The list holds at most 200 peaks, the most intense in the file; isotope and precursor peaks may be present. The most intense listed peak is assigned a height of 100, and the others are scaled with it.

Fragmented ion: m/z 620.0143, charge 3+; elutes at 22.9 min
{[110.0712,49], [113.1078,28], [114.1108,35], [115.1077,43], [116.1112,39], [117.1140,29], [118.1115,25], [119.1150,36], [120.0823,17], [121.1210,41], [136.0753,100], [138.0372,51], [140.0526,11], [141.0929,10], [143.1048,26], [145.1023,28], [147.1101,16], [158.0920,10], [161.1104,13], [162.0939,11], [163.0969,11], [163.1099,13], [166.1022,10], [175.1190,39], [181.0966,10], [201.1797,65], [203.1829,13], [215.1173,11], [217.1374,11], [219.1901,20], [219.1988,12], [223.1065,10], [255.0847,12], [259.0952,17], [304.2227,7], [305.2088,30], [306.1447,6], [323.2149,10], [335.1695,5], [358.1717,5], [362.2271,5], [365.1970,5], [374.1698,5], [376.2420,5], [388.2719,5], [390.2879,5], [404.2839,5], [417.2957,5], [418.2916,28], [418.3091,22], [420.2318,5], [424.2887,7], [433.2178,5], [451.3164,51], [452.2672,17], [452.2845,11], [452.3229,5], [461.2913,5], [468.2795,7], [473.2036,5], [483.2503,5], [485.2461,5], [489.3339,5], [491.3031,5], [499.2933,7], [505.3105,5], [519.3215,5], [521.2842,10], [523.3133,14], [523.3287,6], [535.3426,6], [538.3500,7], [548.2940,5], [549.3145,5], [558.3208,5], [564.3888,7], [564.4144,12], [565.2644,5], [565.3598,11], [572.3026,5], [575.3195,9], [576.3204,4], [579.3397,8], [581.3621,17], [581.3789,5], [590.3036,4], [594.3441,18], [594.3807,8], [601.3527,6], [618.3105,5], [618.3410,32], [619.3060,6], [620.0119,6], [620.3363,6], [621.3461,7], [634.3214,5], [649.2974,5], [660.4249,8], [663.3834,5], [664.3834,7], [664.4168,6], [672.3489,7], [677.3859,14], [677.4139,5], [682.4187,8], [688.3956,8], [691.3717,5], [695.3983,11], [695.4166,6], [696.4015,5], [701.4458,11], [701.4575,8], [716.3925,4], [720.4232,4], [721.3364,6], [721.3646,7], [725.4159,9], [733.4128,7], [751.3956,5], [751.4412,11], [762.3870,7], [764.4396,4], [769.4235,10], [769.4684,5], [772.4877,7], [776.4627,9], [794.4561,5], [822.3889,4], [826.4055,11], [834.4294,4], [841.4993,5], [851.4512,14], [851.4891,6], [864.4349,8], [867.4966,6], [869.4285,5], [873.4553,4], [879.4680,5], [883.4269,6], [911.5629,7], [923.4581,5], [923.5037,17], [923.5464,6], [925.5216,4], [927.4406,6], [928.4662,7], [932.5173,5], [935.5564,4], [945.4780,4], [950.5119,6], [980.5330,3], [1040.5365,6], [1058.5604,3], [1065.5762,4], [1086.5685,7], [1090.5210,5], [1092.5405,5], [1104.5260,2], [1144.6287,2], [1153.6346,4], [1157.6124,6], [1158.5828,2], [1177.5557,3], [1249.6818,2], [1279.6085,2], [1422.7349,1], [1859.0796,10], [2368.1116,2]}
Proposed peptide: [iTRAQ8plex]-FAATVEYAHLK[iTRAQ8plex]
Confidence in the match: very high
Calculated monoisotopic mass: 1857.0610 Da; Matched intensity: 37%; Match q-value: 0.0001; Observed mass: 1857.021 Da; Residues whose order the peaks leave open: none
Annotated peaks:
m/z 451.3164: y1
m/z 564.3888: y2
m/z 701.4575: y3
m/z 772.4877: y4
m/z 935.5564: y5
m/z 468.2795: y5^2
m/z 452.2845: b1
m/z 523.3133: b2
m/z 594.3441: b3
m/z 695.3983: b4
m/z 794.4561: b5
m/z 923.5037: b6
m/z 1086.5685: b7
m/z 1157.6124: b8
m/z 505.3105: b2-18
m/z 677.3859: b4-18
m/z 776.4627: b5-18
m/z 424.2887: a1
m/z 485.2461: int YAHL
m/z 110.0712: immonium H
m/z 136.0753: immonium Y
m/z 305.2088: cleaved tag
m/z 113.1078: reporter
m/z 114.1108: reporter
m/z 115.1077: reporter
m/z 116.1112: reporter
m/z 117.1140: reporter
m/z 118.1115: reporter
m/z 119.1150: reporter
m/z 121.1210: reporter
m/z 452.3229: y1 13C
m/z 696.4015: b4 13C

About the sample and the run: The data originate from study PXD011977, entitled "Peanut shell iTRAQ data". Organism: Arachis hypogaea. Experimental condition: run type: fraction series; material: shell; extract: high-pH reversed-phase peptide fraction; itraq channels: mixed treatment conditions. Cleaved with trypsin. The instrument used was TripleTOF 5600.